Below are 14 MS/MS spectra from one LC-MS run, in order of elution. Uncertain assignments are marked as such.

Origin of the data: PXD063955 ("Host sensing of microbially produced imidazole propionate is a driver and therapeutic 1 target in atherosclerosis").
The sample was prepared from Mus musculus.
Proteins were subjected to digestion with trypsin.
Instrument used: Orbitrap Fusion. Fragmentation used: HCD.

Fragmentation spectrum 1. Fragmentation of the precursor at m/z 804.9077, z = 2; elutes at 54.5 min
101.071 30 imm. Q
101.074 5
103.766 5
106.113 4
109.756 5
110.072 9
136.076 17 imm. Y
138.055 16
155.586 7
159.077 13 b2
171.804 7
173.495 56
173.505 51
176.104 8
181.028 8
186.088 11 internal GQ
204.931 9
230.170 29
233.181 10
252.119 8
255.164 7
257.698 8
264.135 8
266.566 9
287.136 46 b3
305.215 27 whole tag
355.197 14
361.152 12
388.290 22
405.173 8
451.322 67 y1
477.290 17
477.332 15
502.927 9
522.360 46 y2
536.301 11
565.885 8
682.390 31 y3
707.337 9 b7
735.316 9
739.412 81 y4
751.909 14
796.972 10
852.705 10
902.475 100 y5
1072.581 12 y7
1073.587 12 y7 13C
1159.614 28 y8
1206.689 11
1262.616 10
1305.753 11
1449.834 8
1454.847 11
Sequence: TGQYSGIYGC(+57.02)AK(+304.21), probability 0.99
Modified residues: carbamidomethylation on C10 and a TMTpro tag on K12 | Monoisotopic mass: 1607.7938 Da | Precursor error: +4.4 ppm | Bond coverage: 9 of 11 | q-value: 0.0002 | From protein: Mitochondrial adenyl nucleotide antiporter SLC25A24 (Slc25a24, Q8BMD8) | Order not fixed by the main ion series: T1-G2, G6-I7

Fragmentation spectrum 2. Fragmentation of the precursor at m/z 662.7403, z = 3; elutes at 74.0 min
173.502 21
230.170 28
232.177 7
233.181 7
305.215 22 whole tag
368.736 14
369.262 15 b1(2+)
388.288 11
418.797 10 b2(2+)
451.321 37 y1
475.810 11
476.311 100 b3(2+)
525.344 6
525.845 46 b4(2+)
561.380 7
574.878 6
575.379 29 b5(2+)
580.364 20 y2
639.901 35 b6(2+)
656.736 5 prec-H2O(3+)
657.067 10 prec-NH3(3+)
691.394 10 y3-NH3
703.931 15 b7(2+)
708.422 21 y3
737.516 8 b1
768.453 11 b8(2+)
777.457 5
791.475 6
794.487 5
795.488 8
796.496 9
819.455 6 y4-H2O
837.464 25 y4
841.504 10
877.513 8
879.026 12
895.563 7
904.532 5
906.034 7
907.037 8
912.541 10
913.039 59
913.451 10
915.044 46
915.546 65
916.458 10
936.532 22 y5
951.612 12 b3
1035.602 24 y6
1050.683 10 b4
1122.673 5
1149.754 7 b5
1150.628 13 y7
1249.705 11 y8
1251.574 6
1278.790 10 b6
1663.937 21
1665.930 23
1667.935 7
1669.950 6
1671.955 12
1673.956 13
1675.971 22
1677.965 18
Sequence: (+304.21)-K(+304.21)VN(+0.98)VVEQEK(+304.21), probability 0.99
Modified residues: a TMTpro tag on the N-terminus, a TMTpro tag on K1, deamidation on N3 and a TMTpro tag on K9 | Monoisotopic mass: 1985.1979 Da | Precursor error: +0.6 ppm | Bond coverage: 8 of 8 | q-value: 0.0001 | Order not fixed by the main ion series: none

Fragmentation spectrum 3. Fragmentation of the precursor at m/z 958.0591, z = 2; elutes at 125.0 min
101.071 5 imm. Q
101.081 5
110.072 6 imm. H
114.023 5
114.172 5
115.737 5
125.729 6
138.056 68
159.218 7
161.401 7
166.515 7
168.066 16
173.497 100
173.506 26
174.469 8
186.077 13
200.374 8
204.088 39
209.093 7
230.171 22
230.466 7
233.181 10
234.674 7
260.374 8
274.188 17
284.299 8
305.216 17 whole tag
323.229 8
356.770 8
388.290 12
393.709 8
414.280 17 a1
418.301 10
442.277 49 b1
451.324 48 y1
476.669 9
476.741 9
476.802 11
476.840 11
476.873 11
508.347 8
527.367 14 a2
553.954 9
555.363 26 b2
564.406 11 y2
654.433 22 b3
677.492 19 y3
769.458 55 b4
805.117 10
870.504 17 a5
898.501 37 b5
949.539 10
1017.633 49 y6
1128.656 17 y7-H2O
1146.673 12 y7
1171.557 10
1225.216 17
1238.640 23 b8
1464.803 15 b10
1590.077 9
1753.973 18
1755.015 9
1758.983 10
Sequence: (+304.21)-HLVDEPQN(+0.98)LIK(+304.21), probability 0.70 or (+304.21)-HLVDEPQ(+0.98)NLIK(+304.21), probability 0.25
From protein: Albumin (ALB, P02769)

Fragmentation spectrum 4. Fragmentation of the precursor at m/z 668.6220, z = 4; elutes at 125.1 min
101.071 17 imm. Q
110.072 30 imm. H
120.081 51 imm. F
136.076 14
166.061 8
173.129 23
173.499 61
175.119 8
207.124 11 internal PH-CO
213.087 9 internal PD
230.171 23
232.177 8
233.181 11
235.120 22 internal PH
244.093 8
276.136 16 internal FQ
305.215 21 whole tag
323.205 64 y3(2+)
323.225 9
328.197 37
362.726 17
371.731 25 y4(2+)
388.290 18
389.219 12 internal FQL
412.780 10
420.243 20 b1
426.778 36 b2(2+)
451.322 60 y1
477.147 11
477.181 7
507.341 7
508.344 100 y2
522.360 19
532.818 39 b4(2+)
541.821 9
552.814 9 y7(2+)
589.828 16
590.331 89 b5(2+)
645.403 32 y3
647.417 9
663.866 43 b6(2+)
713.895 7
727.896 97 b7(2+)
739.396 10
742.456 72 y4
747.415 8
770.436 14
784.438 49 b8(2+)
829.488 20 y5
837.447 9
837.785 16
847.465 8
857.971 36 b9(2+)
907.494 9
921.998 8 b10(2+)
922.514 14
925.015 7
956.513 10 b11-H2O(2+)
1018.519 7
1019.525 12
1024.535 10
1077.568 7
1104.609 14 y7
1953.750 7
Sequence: (+304.21)-DK(+304.21)PDN(+0.98)FQLFQSPHGK(+304.21), probability 0.98
Modified residues: a TMTpro tag on the N-terminus, a TMTpro tag on K2, deamidation on N5 and a TMTpro tag on K15 | Monoisotopic mass: 2670.4587 Da | Precursor error: +0.1 ppm | Bond coverage: 13 of 14 | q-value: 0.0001 | From protein: Serotransferrin (TF, Q29443) | Order not fixed by the main ion series: P3-D4

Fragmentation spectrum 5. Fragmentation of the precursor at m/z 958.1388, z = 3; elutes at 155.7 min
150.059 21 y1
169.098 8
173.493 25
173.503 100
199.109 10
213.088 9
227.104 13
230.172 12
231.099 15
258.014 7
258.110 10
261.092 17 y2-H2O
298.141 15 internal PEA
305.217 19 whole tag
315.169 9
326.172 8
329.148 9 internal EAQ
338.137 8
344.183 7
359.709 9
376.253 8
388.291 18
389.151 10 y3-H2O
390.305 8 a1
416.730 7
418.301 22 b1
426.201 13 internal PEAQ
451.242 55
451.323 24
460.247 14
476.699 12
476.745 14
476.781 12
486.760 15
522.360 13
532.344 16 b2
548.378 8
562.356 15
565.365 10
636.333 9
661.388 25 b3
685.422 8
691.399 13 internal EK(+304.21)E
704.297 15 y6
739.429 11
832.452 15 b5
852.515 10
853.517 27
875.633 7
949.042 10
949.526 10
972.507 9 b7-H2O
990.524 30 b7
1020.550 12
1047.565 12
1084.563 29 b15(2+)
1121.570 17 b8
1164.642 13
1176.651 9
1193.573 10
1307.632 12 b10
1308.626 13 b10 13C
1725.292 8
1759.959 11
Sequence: (+304.21)-LNEGNSAMAN(+0.98)GIEK(+304.21)EPEAQEM as its M+1 isotope, probability 0.90
Modified residues: a TMTpro tag on the N-terminus, deamidation on N10 and a TMTpro tag on K14 | Monoisotopic mass: 2870.3923 Da | Bond coverage: 9 of 20 | From protein: Septin-9 (Septin9, Q80UG5) | Order not fixed by the main ion series: G4-N5, S6-A7, A9-N10, G11-E15, P16-E20

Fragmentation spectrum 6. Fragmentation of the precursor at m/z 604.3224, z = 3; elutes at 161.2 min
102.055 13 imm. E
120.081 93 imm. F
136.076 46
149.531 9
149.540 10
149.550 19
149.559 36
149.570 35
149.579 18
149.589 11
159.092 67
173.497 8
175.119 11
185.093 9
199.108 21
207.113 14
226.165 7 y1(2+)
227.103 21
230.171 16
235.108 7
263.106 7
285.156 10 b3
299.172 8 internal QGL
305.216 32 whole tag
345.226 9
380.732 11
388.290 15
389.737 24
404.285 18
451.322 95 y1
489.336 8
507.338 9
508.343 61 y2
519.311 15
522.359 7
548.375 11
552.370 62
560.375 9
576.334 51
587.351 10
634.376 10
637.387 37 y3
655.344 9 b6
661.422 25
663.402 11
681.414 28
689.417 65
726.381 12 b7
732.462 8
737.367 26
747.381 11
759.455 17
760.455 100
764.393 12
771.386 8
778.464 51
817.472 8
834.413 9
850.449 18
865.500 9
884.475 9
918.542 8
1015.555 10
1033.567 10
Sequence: VQGLEQAVDSFEGK(+304.21), probability 0.80

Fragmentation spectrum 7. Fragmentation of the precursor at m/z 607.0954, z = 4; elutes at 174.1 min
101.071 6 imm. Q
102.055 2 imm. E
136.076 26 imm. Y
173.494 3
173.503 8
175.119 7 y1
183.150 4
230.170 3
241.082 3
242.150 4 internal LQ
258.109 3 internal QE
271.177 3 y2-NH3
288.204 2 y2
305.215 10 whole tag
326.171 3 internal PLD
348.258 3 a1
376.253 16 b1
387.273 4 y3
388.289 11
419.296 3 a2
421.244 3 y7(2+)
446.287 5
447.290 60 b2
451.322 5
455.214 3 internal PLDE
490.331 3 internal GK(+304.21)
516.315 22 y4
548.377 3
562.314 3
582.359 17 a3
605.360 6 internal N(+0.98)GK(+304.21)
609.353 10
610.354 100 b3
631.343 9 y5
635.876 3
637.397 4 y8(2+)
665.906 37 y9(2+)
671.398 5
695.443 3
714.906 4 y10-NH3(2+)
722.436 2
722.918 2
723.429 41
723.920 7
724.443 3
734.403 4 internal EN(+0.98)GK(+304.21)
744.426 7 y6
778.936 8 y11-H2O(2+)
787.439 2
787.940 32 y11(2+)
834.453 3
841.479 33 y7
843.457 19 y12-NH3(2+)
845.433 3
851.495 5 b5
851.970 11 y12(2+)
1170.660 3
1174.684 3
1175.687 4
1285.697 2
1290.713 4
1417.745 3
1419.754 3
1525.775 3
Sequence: (+304.21)-AAYLQEN(+0.98)GK(+304.21)PLDEVLR, probability 0.95
Modified residues: a TMTpro tag on the N-terminus, deamidation on N7 and a TMTpro tag on K9 | Monoisotopic mass: 2424.3510 Da | Precursor error: +0.6 ppm | Bond coverage: 14 of 15 | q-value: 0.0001 | From protein: Annexin A1 (Anxa1, P10107) | Order not fixed by the main ion series: E6-N7

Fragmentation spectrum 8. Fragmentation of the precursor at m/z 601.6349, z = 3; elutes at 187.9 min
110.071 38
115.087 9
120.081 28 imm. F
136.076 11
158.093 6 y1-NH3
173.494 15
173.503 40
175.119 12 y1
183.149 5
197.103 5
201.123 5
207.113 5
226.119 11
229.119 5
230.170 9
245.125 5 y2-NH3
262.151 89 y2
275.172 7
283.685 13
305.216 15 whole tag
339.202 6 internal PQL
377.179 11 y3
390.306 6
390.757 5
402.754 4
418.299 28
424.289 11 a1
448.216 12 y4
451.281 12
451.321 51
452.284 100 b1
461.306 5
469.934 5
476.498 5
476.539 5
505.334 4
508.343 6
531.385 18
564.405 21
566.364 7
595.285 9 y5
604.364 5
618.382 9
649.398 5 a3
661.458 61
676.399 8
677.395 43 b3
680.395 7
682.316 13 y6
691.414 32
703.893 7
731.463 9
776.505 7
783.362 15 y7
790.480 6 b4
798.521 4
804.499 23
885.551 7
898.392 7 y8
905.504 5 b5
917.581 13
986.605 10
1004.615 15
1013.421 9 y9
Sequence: (+304.21)-FPQLDDTSFAN(+0.98)SR, probability 0.99
Modified residues: a TMTpro tag on the N-terminus and deamidation on N11 | Monoisotopic mass: 1801.8807 Da | Precursor error: +1.2 ppm | Bond coverage: 11 of 12 | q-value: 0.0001 | From protein: Fatty acid synthase (Fasn, P19096) | Order not fixed by the main ion series: P2-Q3

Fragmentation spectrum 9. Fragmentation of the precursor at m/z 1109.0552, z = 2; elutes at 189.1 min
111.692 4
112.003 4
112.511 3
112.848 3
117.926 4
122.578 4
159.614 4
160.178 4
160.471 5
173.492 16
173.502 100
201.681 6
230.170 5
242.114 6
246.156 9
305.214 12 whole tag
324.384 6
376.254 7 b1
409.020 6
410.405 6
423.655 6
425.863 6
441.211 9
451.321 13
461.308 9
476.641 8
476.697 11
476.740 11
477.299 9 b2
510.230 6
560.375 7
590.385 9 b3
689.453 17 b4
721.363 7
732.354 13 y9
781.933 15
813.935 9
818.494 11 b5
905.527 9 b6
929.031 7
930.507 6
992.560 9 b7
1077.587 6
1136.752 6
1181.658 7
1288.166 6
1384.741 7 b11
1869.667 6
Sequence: (+304.21)-ATLVESSTSGFTPSGAGASVS, probability 0.90
Modified residues: a TMTpro tag on the N-terminus | Monoisotopic mass: 2216.1133 Da | Precursor error: -7.9 ppm | Bond coverage: 9 of 20 | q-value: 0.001 | From protein: Nuclear autoantigenic sperm protein (Nasp, Q99MD9) | Termini: one end was not made by the enzyme | Order not fixed by the main ion series: T8-F11, P13-S21

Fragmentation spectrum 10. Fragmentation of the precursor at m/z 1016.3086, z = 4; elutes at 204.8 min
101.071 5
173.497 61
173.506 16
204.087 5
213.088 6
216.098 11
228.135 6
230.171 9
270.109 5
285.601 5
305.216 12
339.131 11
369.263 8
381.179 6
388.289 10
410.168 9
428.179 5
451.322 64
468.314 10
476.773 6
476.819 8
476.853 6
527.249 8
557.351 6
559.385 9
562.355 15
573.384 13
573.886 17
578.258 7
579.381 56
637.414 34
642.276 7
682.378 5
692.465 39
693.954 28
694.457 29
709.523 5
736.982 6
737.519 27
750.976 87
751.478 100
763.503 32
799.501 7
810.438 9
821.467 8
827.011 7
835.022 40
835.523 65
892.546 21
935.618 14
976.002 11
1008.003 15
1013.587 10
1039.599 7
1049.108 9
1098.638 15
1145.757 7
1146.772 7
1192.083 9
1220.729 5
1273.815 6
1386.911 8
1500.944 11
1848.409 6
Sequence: no peptide assigned

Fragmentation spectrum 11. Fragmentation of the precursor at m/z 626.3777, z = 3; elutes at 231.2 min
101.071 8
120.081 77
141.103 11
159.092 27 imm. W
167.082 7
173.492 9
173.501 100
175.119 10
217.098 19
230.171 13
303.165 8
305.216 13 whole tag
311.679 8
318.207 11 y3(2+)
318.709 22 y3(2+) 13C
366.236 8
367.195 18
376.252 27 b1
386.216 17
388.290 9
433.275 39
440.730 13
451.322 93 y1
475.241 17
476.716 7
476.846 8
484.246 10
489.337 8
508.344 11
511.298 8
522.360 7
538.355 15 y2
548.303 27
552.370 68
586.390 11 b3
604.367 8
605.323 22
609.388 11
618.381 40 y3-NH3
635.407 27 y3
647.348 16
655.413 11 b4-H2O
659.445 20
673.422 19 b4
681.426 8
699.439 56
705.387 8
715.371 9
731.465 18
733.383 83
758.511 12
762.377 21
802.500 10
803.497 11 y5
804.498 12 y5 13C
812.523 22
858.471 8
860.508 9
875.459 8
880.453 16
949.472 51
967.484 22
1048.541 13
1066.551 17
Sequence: (+304.21)-APLSWLTPAPSK(+304.21) as its M+1 isotope, probability 0.99
Modified residues: a TMTpro tag on the N-terminus and a TMTpro tag on K12 | Monoisotopic mass: 1875.1115 Da | Bond coverage: 7 of 11 | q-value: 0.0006 | From protein: Interferon-stimulated 20 kDa exonuclease-like 2 (Isg20l2, Q3U1G5) | Order not fixed by the main ion series: P2-L3, W5-T7, P8-A9

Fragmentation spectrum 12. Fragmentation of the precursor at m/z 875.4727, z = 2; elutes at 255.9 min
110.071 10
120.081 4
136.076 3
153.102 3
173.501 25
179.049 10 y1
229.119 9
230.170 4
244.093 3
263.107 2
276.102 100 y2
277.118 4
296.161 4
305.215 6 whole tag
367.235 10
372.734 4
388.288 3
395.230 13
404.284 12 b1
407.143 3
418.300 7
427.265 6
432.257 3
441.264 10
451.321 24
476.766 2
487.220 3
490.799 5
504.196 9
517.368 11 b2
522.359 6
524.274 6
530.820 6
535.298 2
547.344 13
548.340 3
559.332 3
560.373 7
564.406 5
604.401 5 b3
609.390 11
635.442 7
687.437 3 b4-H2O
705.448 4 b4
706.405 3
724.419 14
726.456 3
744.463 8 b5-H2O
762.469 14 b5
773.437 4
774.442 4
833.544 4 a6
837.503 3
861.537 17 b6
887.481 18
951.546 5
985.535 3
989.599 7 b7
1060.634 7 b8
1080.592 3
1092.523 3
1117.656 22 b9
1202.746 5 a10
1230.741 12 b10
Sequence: (+304.21)-VISTGVQAGIPM(+15.99)PC(+57.02), probability 0.70 or (+304.21)-VISTGVQAGIP(+15.99)MPC(+57.02), probability 0.20
From protein: 6-phosphogluconate dehydrogenase, decarboxylating (Pgd, Q9DCD0)

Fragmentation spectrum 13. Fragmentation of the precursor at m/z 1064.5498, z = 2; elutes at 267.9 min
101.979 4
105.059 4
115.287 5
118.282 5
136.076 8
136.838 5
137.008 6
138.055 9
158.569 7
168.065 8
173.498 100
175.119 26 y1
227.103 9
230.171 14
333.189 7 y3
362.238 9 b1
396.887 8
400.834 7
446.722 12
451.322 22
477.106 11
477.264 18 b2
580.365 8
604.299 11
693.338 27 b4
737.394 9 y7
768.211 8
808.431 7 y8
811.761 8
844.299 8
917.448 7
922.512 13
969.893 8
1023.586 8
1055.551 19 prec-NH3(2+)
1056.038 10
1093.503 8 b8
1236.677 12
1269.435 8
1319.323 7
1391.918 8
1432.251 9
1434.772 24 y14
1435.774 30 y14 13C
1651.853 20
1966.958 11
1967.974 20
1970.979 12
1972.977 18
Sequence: (+304.21)-GDTDQASNILASFGLSAR as its M+1 isotope, probability 0.35 or (+304.21)-GDTDQASN(+0.98)ILASFGLSAR, probability 0.15

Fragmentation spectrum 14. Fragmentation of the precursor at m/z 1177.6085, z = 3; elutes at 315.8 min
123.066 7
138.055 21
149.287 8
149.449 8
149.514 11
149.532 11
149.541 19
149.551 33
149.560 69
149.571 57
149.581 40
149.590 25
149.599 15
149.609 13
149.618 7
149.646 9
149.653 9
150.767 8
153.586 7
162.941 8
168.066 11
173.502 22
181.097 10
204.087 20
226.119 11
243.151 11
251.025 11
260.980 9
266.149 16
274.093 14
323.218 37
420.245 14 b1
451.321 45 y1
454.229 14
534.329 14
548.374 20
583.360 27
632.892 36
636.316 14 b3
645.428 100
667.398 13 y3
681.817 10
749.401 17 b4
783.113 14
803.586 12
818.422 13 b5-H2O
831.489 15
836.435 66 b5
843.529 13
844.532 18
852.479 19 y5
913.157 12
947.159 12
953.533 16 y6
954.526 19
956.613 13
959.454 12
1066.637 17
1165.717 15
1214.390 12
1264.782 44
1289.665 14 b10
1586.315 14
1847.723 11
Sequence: (+304.21)-DSELSPPTSAPSLVSFDDLAELTGQDTK(+304.21) as its M+2 isotope, probability 0.90
Modified residues: a TMTpro tag on the N-terminus and a TMTpro tag on K28 | Monoisotopic mass: 3527.8016 Da | Bond coverage: 9 of 27 | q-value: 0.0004 | From protein: TNFAIP3-interacting protein 1 (Tnip1, Q9WUU8) | Order not fixed by the main ion series: S2-E3, P6-A10, P11-L22, G24-Q25, D26-T27